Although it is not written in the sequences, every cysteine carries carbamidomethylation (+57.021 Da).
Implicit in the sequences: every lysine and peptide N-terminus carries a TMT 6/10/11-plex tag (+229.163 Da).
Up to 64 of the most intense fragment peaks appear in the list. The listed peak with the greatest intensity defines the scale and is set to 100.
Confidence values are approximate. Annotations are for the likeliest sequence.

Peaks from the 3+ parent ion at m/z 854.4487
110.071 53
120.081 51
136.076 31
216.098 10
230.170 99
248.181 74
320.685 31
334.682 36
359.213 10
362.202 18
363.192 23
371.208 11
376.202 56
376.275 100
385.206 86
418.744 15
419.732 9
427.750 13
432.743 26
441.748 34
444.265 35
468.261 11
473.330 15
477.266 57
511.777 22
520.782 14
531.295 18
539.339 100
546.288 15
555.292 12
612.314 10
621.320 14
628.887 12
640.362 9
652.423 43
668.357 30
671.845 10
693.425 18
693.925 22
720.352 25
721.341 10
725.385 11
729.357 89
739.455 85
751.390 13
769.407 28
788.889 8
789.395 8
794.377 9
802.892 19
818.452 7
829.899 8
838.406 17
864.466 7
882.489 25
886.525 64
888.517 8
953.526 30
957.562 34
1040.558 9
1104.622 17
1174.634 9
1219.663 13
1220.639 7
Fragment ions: 110.071 -> H immonium | 120.081 -> F immonium | 136.076 -> Y immonium | 216.098 -> int(NT) | 230.170 -> whole tag | 334.682 -> b4 2+ | 376.202 -> b5-H2O 2+ | 376.275 -> y1 | 385.206 -> b5 2+ | 432.743 -> b6-H2O 2+ | 441.748 -> b6 2+ | 444.265 -> b2 | 468.261 -> b7-H2O 2+ | 477.266 -> b7 2+ | 511.777 -> b8-H2O 2+ | 520.782 -> b8 2+ | 531.295 -> b3 | 539.339 -> y2 | 555.292 -> b9-H2O 2+ | 612.314 -> b10-H2O 2+ | 621.320 -> b10 2+ | 640.362 -> a4 | 652.423 -> y3 | 668.357 -> b4 | 671.845 -> b11 2+ | 720.352 -> b12-H2O 2+ | 729.357 -> b12 2+ | 739.455 -> y4 | 751.390 -> b5-H2O | 769.407 -> b5 | 794.377 -> b13-NH3 2+ | 802.892 -> b13 2+ | 829.899 -> b14-NH3 2+ | 838.406 -> b14 2+ | 882.489 -> b6 | 886.525 -> y5 | 953.526 -> b7 | 957.562 -> y6 | 1040.558 -> b8 | 1104.622 -> y7 | 1219.663 -> y8
Possible sequences:
#1 VDSHTLASSNTDFAFSLYK (99%)
Mods: only the fixed ones
Calculated monoisotopic mass: 2560.3215 Da
Intensity explained: 80%
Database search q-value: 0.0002
Measured neutral mass: 2560.324 Da
Residues whose order the peaks leave open: V1-D2, S9-N10

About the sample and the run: Source species: Bos taurus. Sample conditions: material: serum; time: 12-24 h after calving; mixed groups: retained placenta and physiologic puerperium samples plus pooled internal standard. Proteins were cut into peptides with trypsin. Run on Q Exactive.